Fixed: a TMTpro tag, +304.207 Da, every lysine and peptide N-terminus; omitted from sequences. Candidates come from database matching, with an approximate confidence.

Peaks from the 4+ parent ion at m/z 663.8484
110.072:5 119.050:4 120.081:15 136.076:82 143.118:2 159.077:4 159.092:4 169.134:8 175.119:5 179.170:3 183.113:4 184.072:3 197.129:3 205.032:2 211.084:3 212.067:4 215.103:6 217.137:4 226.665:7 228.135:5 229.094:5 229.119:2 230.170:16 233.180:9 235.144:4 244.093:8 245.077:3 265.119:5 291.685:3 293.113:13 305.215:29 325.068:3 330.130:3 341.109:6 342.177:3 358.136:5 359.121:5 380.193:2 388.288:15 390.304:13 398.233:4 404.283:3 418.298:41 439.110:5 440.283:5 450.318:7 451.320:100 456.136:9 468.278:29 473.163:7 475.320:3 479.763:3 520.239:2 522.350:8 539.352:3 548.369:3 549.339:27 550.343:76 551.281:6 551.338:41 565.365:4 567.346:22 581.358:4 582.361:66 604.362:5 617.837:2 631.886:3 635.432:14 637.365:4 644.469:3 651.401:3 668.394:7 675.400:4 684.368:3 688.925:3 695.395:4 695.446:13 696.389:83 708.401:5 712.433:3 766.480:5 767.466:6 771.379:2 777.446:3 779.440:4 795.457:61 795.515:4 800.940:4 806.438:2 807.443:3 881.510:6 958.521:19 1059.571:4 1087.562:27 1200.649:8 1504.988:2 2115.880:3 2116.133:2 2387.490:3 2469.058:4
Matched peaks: [(451.320, "y1 +K"), (582.361, "y2 +M"), (291.685, "y2^2+"), (695.446, "y3 +L"), (766.480, "y4 +A"), (881.510, "y5 +D"), (468.278, "b1 +Y"), (567.346, "b2 +V"), (696.389, "b3 +E"), (795.457, "b4 +V"), (958.521, "b5 +Y"), (1087.562, "b6 +E"), (1200.649, "b7 +I"), (549.339, "b2-H2O"), (777.446, "b4-H2O"), (440.283, "a1"), (539.352, "a2"), (668.394, "a3"), (767.466, "a4"), (1059.571, "a6"), (215.103, "internal DV"), (228.135, "internal IN"), (229.094, "internal NN"), (229.119, "internal VE"), (244.093, "internal NE"), (245.077, "internal ED"), (265.119, "internal YE-CO"), (293.113, "internal YE"), (330.130, "internal DVD"), (341.109, "internal NED-H2O"), (342.177, "internal INN"), (358.136, "internal NNE"), (359.121, "internal NED"), (473.163, "internal NNED"), (520.239, "internal YEIN"), (136.076, "immonium Y"), (305.215, "tag ion")]
Top candidate: YVEVYEINNEDVDALMK, high, 99%
Mods: only the fixed ones
Chemical formula: C106[13C]14H188N22[15N]4O38S
Precursor mass error: -0.2 ppm
Share of listed intensity explained: 60%
Source protein: G-rich sequence factor 1 (GRSF1, Q12849)
Residues: 221-237
Taxon: Homo sapiens

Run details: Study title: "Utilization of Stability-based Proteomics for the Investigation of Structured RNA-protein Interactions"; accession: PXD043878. Species of origin: Homo sapiens. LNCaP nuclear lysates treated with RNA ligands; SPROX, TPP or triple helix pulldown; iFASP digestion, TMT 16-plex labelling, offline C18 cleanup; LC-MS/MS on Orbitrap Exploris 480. Sample conditions: strain: LNCaP; material: nuclear lysate. The enzyme used for digestion was trypsin. Instrument = Orbitrap Exploris 480; fragmentation = HCD.